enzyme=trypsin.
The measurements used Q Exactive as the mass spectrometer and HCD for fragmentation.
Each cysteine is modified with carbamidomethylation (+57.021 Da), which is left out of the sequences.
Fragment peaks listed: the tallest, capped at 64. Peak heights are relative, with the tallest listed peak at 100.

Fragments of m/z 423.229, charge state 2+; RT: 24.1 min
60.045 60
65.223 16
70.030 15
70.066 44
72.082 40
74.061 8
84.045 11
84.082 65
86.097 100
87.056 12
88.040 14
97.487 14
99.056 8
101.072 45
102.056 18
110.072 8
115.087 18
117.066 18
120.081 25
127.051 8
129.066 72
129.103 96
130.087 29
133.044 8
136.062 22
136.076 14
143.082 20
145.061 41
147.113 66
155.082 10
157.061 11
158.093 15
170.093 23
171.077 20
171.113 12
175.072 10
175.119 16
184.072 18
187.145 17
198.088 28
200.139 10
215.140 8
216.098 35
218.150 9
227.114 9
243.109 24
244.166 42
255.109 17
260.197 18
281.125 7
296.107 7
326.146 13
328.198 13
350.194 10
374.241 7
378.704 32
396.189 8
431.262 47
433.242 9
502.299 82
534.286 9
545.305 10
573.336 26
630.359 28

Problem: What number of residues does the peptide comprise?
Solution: 10 amino acid residues.

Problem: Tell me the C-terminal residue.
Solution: K, lysine.

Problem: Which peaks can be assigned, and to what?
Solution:
  60.045 immonium S
  84.082 immonium K-NH3
  86.097 immonium L/I
  87.056 immonium N
  101.072 a2
  115.087 internal-AA-CO
  117.066 internal-GS-CO
  127.051 internal-GS-H2O
  129.066 b2
  129.103 y1-H2O
  130.087 y1-NH3
  143.082 internal-AA
  145.061 internal-GS
  147.113 y1
  198.088 b3-H2O
  216.098 b3
  243.109 internal-AGN
  255.109 b4-H2O
  260.197 y2
  326.146 b5-H2O
  350.194 y8-H2O²⁺
  374.241 y3
  378.704 y9-H2O²⁺
  431.262 y4
  502.299 y5
  573.336 y6
  630.359 y7

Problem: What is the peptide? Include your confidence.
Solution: AGSGAAGNLK
Confidence: almost certain, 99%

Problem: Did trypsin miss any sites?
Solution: Count: 0.

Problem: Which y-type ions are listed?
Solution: y1, y2, y3, y4, y5, y6 and y7.

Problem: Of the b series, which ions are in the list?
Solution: b2 and b3.